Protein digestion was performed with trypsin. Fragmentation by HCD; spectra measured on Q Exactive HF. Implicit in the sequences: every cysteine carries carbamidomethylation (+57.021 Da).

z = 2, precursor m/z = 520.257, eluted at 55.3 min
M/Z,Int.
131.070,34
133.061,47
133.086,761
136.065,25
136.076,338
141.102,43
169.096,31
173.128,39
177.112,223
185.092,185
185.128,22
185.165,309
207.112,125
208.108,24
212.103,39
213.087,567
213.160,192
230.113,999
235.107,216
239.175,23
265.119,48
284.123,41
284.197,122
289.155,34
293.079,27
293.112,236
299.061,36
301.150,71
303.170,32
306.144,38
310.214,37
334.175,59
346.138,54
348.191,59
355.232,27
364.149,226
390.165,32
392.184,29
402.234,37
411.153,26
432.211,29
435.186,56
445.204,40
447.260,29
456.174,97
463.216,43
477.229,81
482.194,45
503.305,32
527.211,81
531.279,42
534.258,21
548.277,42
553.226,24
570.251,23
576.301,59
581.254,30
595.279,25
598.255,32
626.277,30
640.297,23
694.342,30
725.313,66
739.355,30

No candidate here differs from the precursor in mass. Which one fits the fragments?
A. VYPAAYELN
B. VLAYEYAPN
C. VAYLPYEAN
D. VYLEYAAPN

VLAYEYAPN, labeled B. b and y ions matched: 1 for A, 7 for B, 3 for C and 4 for D.

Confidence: very strong
Fragment matches: 230.113 = y2, 213.087 = y2-NH3, 136.076 = Y immonium, 185.165 = a2, 293.112 = int(YE), 364.149 = int(AYE), 235.107 = int(AY), 213.160 = b2, 207.112 = int(AY-CO), 284.197 = b3, 456.174 = int(YEY), 527.211 = int(AYEY), 301.150 = y3, 348.191 = int(LAY), 576.301 = b5, 346.138 = int(AYE-H2O), 265.119 = int(YE-CO), 133.061 = y1, 141.102 = int(AP-CO), 284.123 = y3-NH3, 212.103 = y2-H2O, 169.096 = int(AP), 447.260 = b4, 185.128 = int(LA)